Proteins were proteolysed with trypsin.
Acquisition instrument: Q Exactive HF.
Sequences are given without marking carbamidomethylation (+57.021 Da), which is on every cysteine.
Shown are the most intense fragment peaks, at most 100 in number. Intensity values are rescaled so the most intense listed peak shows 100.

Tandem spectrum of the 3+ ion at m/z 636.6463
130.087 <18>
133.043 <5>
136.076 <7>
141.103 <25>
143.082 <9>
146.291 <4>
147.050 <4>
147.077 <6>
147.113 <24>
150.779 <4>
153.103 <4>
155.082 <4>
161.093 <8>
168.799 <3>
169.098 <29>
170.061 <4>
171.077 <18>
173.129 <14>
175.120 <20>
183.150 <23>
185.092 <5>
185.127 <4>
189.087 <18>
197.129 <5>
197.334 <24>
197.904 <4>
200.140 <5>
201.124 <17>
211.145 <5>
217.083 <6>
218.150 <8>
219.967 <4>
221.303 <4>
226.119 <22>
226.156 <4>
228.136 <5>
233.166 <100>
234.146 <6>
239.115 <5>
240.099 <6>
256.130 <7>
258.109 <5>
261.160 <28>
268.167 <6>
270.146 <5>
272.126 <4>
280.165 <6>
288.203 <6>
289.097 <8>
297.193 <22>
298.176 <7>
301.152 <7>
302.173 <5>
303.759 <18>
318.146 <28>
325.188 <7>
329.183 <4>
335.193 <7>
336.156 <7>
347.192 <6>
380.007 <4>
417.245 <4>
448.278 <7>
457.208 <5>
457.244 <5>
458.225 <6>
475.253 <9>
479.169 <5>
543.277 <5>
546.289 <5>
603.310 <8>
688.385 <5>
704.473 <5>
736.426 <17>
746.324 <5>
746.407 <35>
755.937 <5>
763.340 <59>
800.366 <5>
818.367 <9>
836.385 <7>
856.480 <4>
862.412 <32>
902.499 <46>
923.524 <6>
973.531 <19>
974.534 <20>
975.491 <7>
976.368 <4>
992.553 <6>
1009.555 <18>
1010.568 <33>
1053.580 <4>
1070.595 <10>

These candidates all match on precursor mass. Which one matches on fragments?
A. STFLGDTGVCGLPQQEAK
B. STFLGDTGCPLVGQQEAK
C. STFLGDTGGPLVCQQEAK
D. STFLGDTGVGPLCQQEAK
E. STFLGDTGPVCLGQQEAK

Choice C, STFLGDTGGPLVCQQEAK.

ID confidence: secure
Assignments:
130.087,y1-NH3
133.043,immonium C(cam)
147.113,y1
161.093,a2
171.077,b2-H2O
189.087,b2
200.140,y2-H2O
201.124,y2-NH3
218.150,y2
268.167,int(GPL)
318.146,b3-H2O
325.188,int(GGPL)
329.183,y3-H2O
336.156,b3
347.192,y3
457.208,int(QQEA)
457.244,y4-H2O
458.225,y4-NH3
475.253,y4
603.310,y5
763.340,y6
818.367,b9-H2O
836.385,b9
862.412,y7
975.491,y8